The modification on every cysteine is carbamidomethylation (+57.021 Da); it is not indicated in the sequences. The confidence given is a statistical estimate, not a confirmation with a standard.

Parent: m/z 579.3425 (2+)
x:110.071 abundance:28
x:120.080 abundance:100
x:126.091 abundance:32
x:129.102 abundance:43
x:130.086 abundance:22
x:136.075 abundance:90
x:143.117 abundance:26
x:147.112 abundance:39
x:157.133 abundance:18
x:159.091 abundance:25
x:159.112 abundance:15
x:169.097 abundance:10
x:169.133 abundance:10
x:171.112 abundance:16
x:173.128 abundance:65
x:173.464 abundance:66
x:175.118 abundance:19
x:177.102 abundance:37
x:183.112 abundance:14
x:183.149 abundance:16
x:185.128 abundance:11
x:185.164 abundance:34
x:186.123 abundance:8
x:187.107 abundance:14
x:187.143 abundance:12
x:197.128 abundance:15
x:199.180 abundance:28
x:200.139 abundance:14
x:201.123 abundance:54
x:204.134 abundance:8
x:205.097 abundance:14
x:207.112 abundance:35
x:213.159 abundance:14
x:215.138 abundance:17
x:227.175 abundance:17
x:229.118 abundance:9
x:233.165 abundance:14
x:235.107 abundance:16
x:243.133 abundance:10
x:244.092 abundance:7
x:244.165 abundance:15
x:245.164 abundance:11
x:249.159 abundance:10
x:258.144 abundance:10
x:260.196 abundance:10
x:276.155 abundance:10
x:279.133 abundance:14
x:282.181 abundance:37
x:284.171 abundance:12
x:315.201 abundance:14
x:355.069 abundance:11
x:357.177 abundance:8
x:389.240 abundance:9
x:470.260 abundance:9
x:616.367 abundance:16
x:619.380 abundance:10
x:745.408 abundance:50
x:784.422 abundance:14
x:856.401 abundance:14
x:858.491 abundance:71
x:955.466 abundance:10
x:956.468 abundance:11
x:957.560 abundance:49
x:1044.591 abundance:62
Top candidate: unknown

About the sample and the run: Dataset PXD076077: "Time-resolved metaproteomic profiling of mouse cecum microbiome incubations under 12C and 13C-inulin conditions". Cecal microbial cells incubated anaerobically at 37 °C in 10-fold diluted Gifu medium with 4 g/l inulin or U-13C-inulin; proteins trypsin-digested; label-free DDA LC-MS/MS on Orbitrap Fusion. Protease for the digest: trypsin. The mass spectrometer used was Orbitrap Fusion, with HCD as the fragmentation method.